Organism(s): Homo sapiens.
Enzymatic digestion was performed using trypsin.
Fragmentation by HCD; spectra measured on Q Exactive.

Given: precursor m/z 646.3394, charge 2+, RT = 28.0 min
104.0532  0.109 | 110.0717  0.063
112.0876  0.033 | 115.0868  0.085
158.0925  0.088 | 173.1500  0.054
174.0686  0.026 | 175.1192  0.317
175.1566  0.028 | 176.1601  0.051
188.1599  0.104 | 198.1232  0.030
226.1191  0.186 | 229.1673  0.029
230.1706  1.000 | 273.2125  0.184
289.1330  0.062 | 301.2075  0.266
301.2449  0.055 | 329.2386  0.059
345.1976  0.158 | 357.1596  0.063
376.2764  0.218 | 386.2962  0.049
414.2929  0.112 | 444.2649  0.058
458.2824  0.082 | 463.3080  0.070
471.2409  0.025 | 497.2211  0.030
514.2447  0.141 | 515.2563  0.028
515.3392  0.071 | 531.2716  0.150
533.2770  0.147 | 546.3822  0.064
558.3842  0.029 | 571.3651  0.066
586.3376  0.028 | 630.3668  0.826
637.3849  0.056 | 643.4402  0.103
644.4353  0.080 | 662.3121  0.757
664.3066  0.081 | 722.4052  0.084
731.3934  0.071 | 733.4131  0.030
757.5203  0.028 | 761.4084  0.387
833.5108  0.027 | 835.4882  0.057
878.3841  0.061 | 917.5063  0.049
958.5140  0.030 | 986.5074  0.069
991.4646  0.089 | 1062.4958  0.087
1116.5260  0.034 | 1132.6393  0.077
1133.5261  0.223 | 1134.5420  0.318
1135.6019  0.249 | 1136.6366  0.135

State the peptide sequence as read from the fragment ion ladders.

The 2+ precursor ion, m/z 646.3394, has neutral mass 1290.664 Da.

y ladder from the C-terminus, baseline water + proton = 19.018:
y1 175.1192: +156.1014 = R
y ion 531.2716: +356.1524 = a stretch of undetermined residues
y ion 662.3121: +131.0405 = M
y ion 878.3841: +216.0720 = tentatively D + T, or E + S, order unknown
y ion 991.4646: +113.0805 = L/I
Step from the final y ion to the whole peptide (MH+): 300.21 = A with the terminal +229.16

Reading from the N-terminal end, the b series starts at a proton (1.007):
b1 301.2075: +300.2002 = A with the terminal +229.16
b2 414.2929: +113.0854 = L/I
b3 515.3392: +101.0463 = T
b4 630.3668: +115.0276 = D
b5 761.4084: +131.0416 = M

Result: [+229.1629]-ALTDM<gap 356.1524>R, incomplete where a mass is shown. Leu and Ile weigh the same, so both are written L.

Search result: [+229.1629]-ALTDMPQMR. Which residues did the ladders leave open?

356.1524 = PQM (calculated 356.152)
Calculated mass 1290.663 Da; observed 1290.664 Da.

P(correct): 0.99
Identified fragments: 230.1706 is intact tag, 630.3668 is b4, 662.3121 is y5, 761.4084 is b5, 175.1192 is y1, 301.2075 is b1, 226.1191 is internal PQ, 273.2125 is a1, 531.2716 is y4, 514.2447 is y4-NH3, 414.2929 is b2, 104.0532 is M immonium, 991.4646 is y8, 158.0925 is y1-NH3, 515.3392 is b3, 357.1596 is internal MPQ, 289.1330 is y2-NH3, 878.3841 is y7, 386.2962 is a2, 112.0876 is R-NH3 immonium, 198.1232 is internal PQ-CO, 733.4131 is a5